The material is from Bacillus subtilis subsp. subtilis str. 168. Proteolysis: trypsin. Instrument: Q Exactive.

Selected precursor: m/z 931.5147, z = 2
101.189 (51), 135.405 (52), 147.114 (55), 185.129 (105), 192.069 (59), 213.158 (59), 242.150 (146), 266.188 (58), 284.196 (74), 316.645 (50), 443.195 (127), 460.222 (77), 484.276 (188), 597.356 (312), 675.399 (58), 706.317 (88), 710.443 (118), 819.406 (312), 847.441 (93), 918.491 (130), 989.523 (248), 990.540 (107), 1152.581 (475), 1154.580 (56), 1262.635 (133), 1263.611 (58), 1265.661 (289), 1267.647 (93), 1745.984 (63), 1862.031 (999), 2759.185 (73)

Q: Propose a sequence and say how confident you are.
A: AIVEALLYAAGDEGLTKK
Confidence: 0.99
Runners-up: n/a

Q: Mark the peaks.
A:
147.114  y(1)
185.129  b(2)
213.158  internal IV
266.188  b(3)-H2O
284.196  b(3)
484.276  b(5)
597.356  b(6)
675.399  y(6)
710.443  b(7)
847.441  y(8)
918.491  y(9)
989.523  y(10)
1152.581  y(11)
1265.661  y(12)
1862.031  prec

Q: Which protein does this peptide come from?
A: Segregation and condensation protein B (scpB, P35155), residues 10 to 27.

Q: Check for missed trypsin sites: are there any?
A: Cleavage did not occur after K17; the total is 1.